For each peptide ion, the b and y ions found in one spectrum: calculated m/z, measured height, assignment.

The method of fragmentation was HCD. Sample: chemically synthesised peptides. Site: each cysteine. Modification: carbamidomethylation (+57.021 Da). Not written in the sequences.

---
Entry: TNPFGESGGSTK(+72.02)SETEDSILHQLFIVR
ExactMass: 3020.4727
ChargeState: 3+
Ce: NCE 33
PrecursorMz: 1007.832
peaks:
  - [175.119, 100, "y1"]
  - [216.098, 86, "b2"]
  - [274.187, 17, "y2"]
  - [313.151, 16, "b3"]
  - [387.271, 23, "y3"]
  - [456.774, 20, "y7^2"]
  - [460.219, 9, "b4"]
  - [534.340, 31, "y4"]
  - [613.374, 16, "y10^2"]
  - [647.424, 32, "y5"]
  - [775.482, 58, "y6"]
  - [893.970, 24, "y15^2"]
  - [912.541, 92, "y7"]
  - [994.028, 19, "y16^2"]
  - [1025.625, 76, "y8"]
  - [1044.552, 13, "y17^2"]
  - [1088.068, 11, "y18^2"]
  - [1116.579, 23, "y19^2"]
  - [1138.709, 12, "y9"]
  - [1145.090, 22, "y20^2"]
  - [1188.606, 24, "y21^2"]
  - [1225.742, 41, "y10"]
  - [1281.638, 38, "y23^2"]
  - [1340.769, 24, "y11"]
  - [1403.698, 22, "y25^2"]
  - [1469.811, 32, "y12"]
  - [1570.859, 27, "y13"]
  - [1699.901, 15, "y14"]
  - [1786.933, 19, "y15"]

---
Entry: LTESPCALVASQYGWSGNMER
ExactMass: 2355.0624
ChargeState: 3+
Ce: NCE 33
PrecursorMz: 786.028
peaks:
  - [175.119, 18, "y1"]
  - [215.139, 12, "b2"]
  - [304.162, 5, "y2"]
  - [344.182, 2, "b3"]
  - [347.153, 1, "y6^2"]
  - [431.214, 4, "b4"]
  - [435.202, 4, "y3"]
  - [440.193, 1, "y7^2"]
  - [549.245, 4, "y4"]
  - [550.235, 1, "y9^2"]
  - [606.266, 34, "y5"]
  - [688.297, 2, "b6"]
  - [693.298, 71, "y6"]
  - [693.299, 71, "y12^2"]
  - [759.334, 18, "b7"]
  - [872.418, 19, "b8"]
  - [879.378, 32, "y7"]
  - [936.399, 100, "y8"]
  - [971.487, 9, "b9"]
  - [1042.524, 4, "b10"]
  - [1099.463, 57, "y9"]
  - [1129.556, 2, "b11"]
  - [1227.521, 9, "y10"]
  - [1257.614, 2, "b12"]
  - [1314.553, 14, "y11"]
  - [1385.590, 14, "y12"]
  - [1484.659, 4, "y13"]
  - [1597.743, 1, "y14"]

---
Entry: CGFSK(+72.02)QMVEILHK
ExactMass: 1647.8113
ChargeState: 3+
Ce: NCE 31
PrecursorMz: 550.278
peaks:
  - [147.113, 91, "y1"]
  - [218.059, 2, "b2"]
  - [255.674, 2, "y4^2"]
  - [284.172, 86, "y2"]
  - [320.195, 2, "y5^2"]
  - [369.729, 8, "y6^2"]
  - [390.671, 5, "b6^2"]
  - [397.256, 24, "y3"]
  - [499.279, 6, "y8^2"]
  - [510.340, 42, "y4"]
  - [626.789, 2, "b10^2"]
  - [639.382, 100, "y5"]
  - [642.853, 6, "y10^2"]
  - [716.387, 1, "y11^2"]
  - [738.451, 64, "y6"]
  - [744.898, 8, "y12^2"]
  - [751.860, 12, "b12^2"]
  - [869.491, 57, "y7"]
  - [911.375, 1, "b7"]
  - [997.550, 9, "y8"]
  - [1197.666, 1, "y9"]

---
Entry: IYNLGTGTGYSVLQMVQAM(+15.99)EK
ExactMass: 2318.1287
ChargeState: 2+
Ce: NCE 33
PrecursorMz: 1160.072
peaks:
  - [147.113, 15, "y1"]
  - [276.155, 12, "y2"]
  - [277.155, 55, "b2"]
  - [391.198, 100, "b3"]
  - [423.191, 24, "y3"]
  - [494.228, 37, "y4"]
  - [504.282, 7, "b4"]
  - [622.286, 35, "y5"]
  - [721.355, 32, "y6"]
  - [852.395, 24, "y7"]
  - [877.441, 7, "b9"]
  - [980.454, 19, "y8"]
  - [1093.538, 37, "y9"]
  - [1279.638, 17, "y11"]
  - [1499.723, 13, "y13"]
  - [1657.792, 13, "y15"]

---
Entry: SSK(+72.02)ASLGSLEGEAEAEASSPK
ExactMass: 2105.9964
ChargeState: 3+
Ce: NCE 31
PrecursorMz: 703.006
peaks:
  - [147.113, 77, "y1"]
  - [175.071, 6, "b2"]
  - [244.166, 98, "y2"]
  - [331.198, 53, "y3"]
  - [418.230, 30, "y4"]
  - [446.225, 37, "b4"]
  - [489.267, 42, "y5"]
  - [516.764, 19, "b10^2"]
  - [533.257, 17, "b5"]
  - [602.770, 5, "y12^2"]
  - [609.796, 9, "b12^2"]
  - [618.309, 95, "y6"]
  - [645.315, 18, "b13^2"]
  - [646.341, 30, "b6"]
  - [689.346, 100, "y7"]
  - [787.881, 7, "y16^2"]
  - [790.394, 59, "b8"]
  - [818.389, 95, "y8"]
  - [845.394, 15, "b17^2"]
  - [889.426, 83, "y9"]
  - [903.478, 16, "b9"]
  - [1018.469, 22, "y10"]
  - [1032.521, 37, "b10"]
  - [1075.490, 61, "y11"]
  - [1204.533, 27, "y12"]
  - [1218.585, 8, "b12"]
  - [1289.622, 1, "b13"]
  - [1317.617, 6, "y13"]
  - [1404.649, 1, "y14"]

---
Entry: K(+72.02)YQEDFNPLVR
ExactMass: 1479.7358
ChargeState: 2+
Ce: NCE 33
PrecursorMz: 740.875
peaks:
  - [175.119, 82, "y1"]
  - [274.187, 8, "y2"]
  - [364.187, 28, "b2"]
  - [484.324, 41, "y4"]
  - [492.245, 19, "b3"]
  - [598.367, 18, "y5"]
  - [621.288, 8, "b4"]
  - [745.436, 40, "y6"]
  - [860.462, 41, "y7"]
  - [989.505, 69, "y8"]
  - [1117.564, 100, "y9"]
  - [1280.627, 42, "y10"]

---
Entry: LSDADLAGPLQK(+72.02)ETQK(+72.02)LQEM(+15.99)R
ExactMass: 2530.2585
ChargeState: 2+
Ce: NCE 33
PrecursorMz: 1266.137
peaks:
  - [175.119, 100, "y1"]
  - [322.154, 29, "y2"]
  - [387.187, 39, "b4"]
  - [451.197, 64, "y3"]
  - [502.214, 86, "b5"]
  - [579.255, 88, "y4"]
  - [615.298, 43, "b6"]
  - [692.340, 91, "y5"]
  - [1121.562, 79, "y8"]
  - [1250.604, 66, "y9"]
  - [1845.938, 53, "y14"]

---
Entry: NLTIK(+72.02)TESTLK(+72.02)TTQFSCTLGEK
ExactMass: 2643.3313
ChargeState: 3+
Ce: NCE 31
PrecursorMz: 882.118
peaks:
  - [147.113, 25, "y1"]
  - [228.134, 100, "b2"]
  - [276.155, 20, "y2"]
  - [321.695, 1, "b5^2"]
  - [329.182, 41, "b3"]
  - [333.177, 68, "y3"]
  - [372.219, 1, "b6^2"]
  - [436.740, 2, "b7^2"]
  - [442.266, 13, "b4"]
  - [446.261, 38, "y4"]
  - [471.223, 1, "y8^2"]
  - [547.309, 30, "y5"]
  - [642.382, 31, "b5"]
  - [707.339, 1, "y6"]
  - [737.904, 1, "b12^2"]
  - [743.430, 27, "b6"]
  - [872.472, 15, "b7"]
  - [886.940, 1, "y15^2"]
  - [959.504, 9, "b8"]
  - [1060.552, 8, "b9"]
  - [1102.044, 2, "y18^2"]
  - [1173.636, 3, "b10"]
  - [1209.109, 1, "y20^2"]
  - [1373.752, 1, "b11"]
  - [1471.710, 2, "y12"]
  - [1703.906, 1, "b14"]

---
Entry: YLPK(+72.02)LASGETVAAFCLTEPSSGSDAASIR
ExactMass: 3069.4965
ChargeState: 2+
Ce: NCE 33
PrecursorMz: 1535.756
peaks:
  - [175.119, 14, "y1"]
  - [375.235, 5, "y3"]
  - [446.272, 7, "y4"]
  - [517.309, 34, "y5"]
  - [574.324, 13, "b4"]
  - [632.336, 4, "y6"]
  - [687.408, 5, "b5"]
  - [758.445, 7, "b6"]
  - [776.390, 8, "y8"]
  - [863.422, 8, "y9"]
  - [1047.506, 100, "y11"]
  - [1176.549, 16, "y12"]
  - [1277.597, 22, "y13"]
  - [1390.681, 12, "y14"]

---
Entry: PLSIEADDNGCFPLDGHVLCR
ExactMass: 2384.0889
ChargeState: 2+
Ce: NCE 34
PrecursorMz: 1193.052
peaks:
  - [175.119, 33, "y1"]
  - [211.144, 31, "b2"]
  - [298.176, 46, "b3"]
  - [335.150, 11, "y2"]
  - [448.234, 20, "y3"]
  - [540.303, 7, "b5"]
  - [547.302, 13, "y4"]
  - [684.361, 5, "y5"]
  - [726.367, 5, "b7"]
  - [741.382, 100, "y6"]
  - [841.394, 7, "b8"]
  - [856.409, 10, "y7"]
  - [1066.546, 58, "y9"]
  - [1213.615, 13, "y10"]
  - [1373.645, 6, "y11"]
  - [1430.667, 16, "y12"]
  - [1544.710, 11, "y13"]
  - [1659.737, 11, "y14"]
  - [1774.764, 6, "y15"]
  - [1845.801, 6, "y16"]

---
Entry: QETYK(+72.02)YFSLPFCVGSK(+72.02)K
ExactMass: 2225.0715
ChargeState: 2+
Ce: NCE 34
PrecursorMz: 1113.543
peaks:
  - [147.113, 53, "y1"]
  - [258.108, 74, "b2"]
  - [359.156, 44, "b3"]
  - [434.261, 30, "y3"]
  - [491.282, 100, "y4"]
  - [590.351, 67, "y5"]

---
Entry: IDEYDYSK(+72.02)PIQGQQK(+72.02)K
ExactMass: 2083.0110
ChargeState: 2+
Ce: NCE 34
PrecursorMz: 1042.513
peaks:
  - [147.113, 3, "y1"]
  - [229.118, 26, "b2"]
  - [347.229, 13, "y2"]
  - [358.161, 18, "b3"]
  - [475.287, 8, "y3"]
  - [521.224, 3, "b4"]
  - [603.346, 5, "y4"]
  - [636.251, 6, "b5"]
  - [660.367, 32, "y5"]
  - [788.426, 15, "y6"]
  - [901.510, 6, "y7"]
  - [998.563, 100, "y8"]
  - [1198.679, 12, "y9"]
  - [1285.711, 14, "y10"]
  - [1448.774, 7, "y11"]
  - [1563.801, 4, "y12"]

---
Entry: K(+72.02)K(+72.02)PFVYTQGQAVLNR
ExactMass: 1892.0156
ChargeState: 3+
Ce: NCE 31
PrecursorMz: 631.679
peaks:
  - [145.085, 6, "y2^2"]
  - [175.119, 45, "y1"]
  - [201.123, 44, "b2^2"]
  - [289.162, 15, "y2"]
  - [323.184, 5, "b4^2"]
  - [401.239, 86, "b2"]
  - [402.246, 54, "y3"]
  - [443.249, 9, "y8^2"]
  - [498.292, 2, "b3"]
  - [501.314, 38, "y4"]
  - [504.774, 2, "b7^2"]
  - [572.352, 63, "y5"]
  - [597.314, 6, "b9^2"]
  - [645.361, 33, "b4"]
  - [700.410, 18, "y6"]
  - [744.429, 59, "b5"]
  - [757.432, 100, "y7"]
  - [885.490, 30, "y8"]
  - [907.492, 26, "b6"]
  - [986.538, 18, "y9"]
  - [1149.601, 7, "y10"]
  - [1248.670, 2, "y11"]

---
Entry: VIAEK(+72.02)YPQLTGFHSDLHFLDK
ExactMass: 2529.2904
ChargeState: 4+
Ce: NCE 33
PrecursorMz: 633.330
peaks:
  - [147.113, 29, "y1"]
  - [213.160, 60, "b2"]
  - [262.140, 26, "y2"]
  - [284.197, 15, "b3"]
  - [375.224, 17, "y3"]
  - [386.721, 6, "y6^2"]
  - [413.239, 7, "b4"]
  - [501.269, 3, "b8^2"]
  - [522.292, 28, "y4"]
  - [556.280, 21, "y9^2"]
  - [585.634, 28, "y15^3"]
  - [613.356, 19, "b5"]
  - [629.814, 6, "y10^2"]
  - [658.325, 11, "y11^2"]
  - [659.351, 15, "y5"]
  - [708.849, 40, "y12^2"]
  - [765.391, 38, "y13^2"]
  - [772.435, 17, "y6"]
  - [776.419, 15, "b6"]
  - [829.420, 13, "y14^2"]
  - [877.947, 100, "y15^2"]
  - [887.462, 10, "y7"]
  - [959.478, 26, "y16^2"]
  - [974.494, 32, "y8"]
  - [1111.553, 22, "y9"]
  - [1258.621, 4, "y10"]
  - [1315.643, 15, "y11"]
  - [1416.691, 15, "y12"]
  - [1529.775, 8, "y13"]